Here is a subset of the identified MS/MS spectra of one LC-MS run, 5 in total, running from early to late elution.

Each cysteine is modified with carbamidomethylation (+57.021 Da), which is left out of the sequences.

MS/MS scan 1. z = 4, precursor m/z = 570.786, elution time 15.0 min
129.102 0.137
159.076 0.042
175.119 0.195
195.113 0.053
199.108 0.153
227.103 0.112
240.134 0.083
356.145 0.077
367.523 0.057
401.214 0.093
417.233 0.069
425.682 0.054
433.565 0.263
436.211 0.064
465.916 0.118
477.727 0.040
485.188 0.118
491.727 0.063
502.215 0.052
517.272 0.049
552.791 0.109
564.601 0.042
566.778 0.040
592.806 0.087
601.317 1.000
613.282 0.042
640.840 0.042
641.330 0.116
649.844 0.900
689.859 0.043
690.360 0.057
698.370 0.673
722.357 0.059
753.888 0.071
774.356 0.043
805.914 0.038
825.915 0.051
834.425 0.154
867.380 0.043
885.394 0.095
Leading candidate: PEEEKGSQPPPAAESQSSLRR (99%)
Bonds covered: 12 of 20; Protein: Band 4.1-like protein 2 (EPB41L2, O43491); Species: Homo sapiens
Interpreted peaks:
- 175.119: y1
- 195.113: int PP
- 199.108: a2
- 227.103: b2
- 240.134: int PAA
- 356.145: b3
- 401.214: y11^3+
- 417.233: y7^2+
- 433.565: y12^3+
- 465.916: y13^3+
- 485.188: b4
- 491.727: b9^2+
- 517.272: y9^2+
- 552.791: y10^2+
- 592.806: y11-17^2+
- 601.317: y11^2+
- 613.282: b5
- 640.840: y12-18^2+
- 641.330: y12-17^2+
- 649.844: y12^2+
- 689.859: y13-17^2+
- 690.360: y13-17^2+ isotope
- 698.370: y13^2+
- 753.888: y14-17^2+
- 805.914: y15^2+
- 825.915: y16-17^2+
- 834.425: y16^2+
- 867.380: b8-18
- 885.394: b8

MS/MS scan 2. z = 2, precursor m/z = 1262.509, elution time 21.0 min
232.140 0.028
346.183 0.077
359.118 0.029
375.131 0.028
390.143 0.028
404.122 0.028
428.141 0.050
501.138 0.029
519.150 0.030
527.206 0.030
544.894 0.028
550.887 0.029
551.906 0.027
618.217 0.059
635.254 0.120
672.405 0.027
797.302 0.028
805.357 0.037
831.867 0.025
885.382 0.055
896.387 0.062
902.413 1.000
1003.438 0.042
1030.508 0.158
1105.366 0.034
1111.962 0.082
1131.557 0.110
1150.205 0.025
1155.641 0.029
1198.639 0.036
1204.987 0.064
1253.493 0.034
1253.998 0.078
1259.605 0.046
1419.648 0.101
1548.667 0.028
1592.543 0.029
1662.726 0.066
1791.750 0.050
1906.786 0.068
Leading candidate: DGEGCVDENECQTKPGICENGR (99%)
Bonds covered: 17 of 21; Protein: Fibrillin-1 (FBN1, P35555); Species: Homo sapiens
Interpreted peaks:
- 232.140: y2
- 346.183: y3
- 359.118: b4
- 375.131: int CVD
- 390.143: int CQT
- 404.122: int NEC
- 501.138: b5-18
- 519.150: b5
- 618.217: b6
- 635.254: y5
- 805.357: y7
- 831.867: y14^2+
- 885.382: y8-17
- 896.387: y15^2+
- 902.413: y8
- 1003.438: y17^2+
- 1030.508: y9
- 1105.366: b10
- 1111.962: y19^2+
- 1131.557: y10
- 1204.987: y21^2+
- 1253.493: p-18^2+
- 1253.998: p-17^2+
- 1259.605: y11
- 1419.648: y12
- 1548.667: y13
- 1662.726: y14
- 1791.750: y15
- 1906.786: y16

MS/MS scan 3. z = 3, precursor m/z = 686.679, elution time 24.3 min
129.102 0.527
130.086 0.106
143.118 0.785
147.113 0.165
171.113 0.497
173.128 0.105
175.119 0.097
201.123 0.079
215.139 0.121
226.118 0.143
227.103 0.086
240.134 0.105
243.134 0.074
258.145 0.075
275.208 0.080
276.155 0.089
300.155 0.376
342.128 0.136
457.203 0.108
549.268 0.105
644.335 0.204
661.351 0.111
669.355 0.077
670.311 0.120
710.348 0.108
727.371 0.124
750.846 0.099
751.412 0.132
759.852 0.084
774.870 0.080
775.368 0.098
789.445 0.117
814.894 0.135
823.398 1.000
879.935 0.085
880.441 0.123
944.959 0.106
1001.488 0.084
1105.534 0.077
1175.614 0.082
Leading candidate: GLELPEDEEEKKKQEEK (99%)
Bonds covered: 10 of 16
Interpreted peaks:
- 129.102: y1-18
- 130.086: y1-17
- 143.118: a2
- 147.113: y1
- 171.113: b2
- 215.139: int LE-28
- 227.103: int PE
- 243.134: int LE
- 258.145: y2-18
- 276.155: y2
- 300.155: b3
- 342.128: int PED
- 661.351: y5
- 710.348: y11^2+
- 774.870: y12^2+
- 775.368: y12^2+ isotope
- 789.445: y6
- 823.398: y13^2+
- 879.935: y14^2+
- 880.441: y14^2+ isotope
- 1175.614: y9

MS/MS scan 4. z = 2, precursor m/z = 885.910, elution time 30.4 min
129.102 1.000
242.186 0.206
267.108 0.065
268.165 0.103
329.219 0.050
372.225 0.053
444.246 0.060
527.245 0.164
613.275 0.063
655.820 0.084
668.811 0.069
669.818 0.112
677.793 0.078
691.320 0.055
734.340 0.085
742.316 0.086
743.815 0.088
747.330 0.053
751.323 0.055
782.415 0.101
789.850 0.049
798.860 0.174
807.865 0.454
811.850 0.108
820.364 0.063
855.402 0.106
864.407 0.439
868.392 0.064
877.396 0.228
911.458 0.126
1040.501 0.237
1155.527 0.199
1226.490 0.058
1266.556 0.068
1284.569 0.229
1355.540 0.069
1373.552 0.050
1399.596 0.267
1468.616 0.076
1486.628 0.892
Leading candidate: [+43.0058]-LKSDEDEERVHEEL (99%)
Bonds covered: 11 of 13; Protein: Peptidyl-prolyl cis-trans isomerase FKBP10 (FKBP10, Q96AY3); Species: Homo sapiens
Interpreted peaks:
- 129.102: a1
- 267.108: int HE
- 268.165: b2-17
- 372.225: b3
- 527.245: y4
- 691.320: b11^2+
- 743.815: y12^2+
- 747.330: b12-17^2+
- 782.415: y6
- 798.860: y13-18^2+
- 807.865: y13^2+
- 811.850: b13-17^2+
- 820.364: b13^2+
- 877.396: p-17^2+
- 911.458: y7
- 1040.501: y8
- 1155.527: y9
- 1266.556: y10-18
- 1284.569: y10
- 1399.596: y11
- 1468.616: y12-18
- 1486.628: y12

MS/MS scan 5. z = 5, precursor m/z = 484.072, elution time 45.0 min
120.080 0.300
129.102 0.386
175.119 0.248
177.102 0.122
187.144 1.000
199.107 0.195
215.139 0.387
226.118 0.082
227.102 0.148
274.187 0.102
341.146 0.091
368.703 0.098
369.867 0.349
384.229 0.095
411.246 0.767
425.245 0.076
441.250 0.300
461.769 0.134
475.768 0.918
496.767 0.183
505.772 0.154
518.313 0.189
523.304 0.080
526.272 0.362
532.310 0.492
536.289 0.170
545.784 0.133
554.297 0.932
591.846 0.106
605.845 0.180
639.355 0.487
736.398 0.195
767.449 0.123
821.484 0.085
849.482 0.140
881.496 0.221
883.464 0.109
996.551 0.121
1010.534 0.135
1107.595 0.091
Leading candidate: TIIKDIHELFVPENKLDHVR (99%)
Bonds covered: 14 of 19; Protein: Bifunctional 3'-phosphoadenosine 5'-phosphosulfate synthase 2 (PAPSS2, O95340); Species: Homo sapiens
Interpreted peaks:
- 120.080: immonium F
- 175.119: y1
- 187.144: a2
- 199.107: int PE-28
- 215.139: b2
- 227.102: int PE
- 274.187: y2
- 341.146: int PEN
- 369.867: y9^3+
- 384.229: y6^2+
- 411.246: y3
- 441.250: y7^2+
- 475.768: b8^2+
- 496.767: y8-18^2+
- 505.772: y8^2+
- 523.304: b9-18^2+
- 526.272: y4
- 532.310: b9^2+
- 545.784: y9-17^2+
- 554.297: y9^2+
- 605.845: b10^2+
- 639.355: y5
- 767.449: y6
- 821.484: b7
- 881.496: y7
- 1010.534: y8
- 1107.595: y9

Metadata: This sample is of Homo sapiens origin. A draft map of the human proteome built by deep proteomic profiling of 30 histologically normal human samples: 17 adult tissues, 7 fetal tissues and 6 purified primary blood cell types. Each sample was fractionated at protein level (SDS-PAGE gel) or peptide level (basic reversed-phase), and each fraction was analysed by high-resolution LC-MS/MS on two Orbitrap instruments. The sample: clinical group: histologically normal; time: fetal; material: testis; extract: basic reversed-phase peptide fractionation; method: basic reversed-phase fractionation, LTQ Orbitrap Elite; fraction: 01. These are HCD spectra.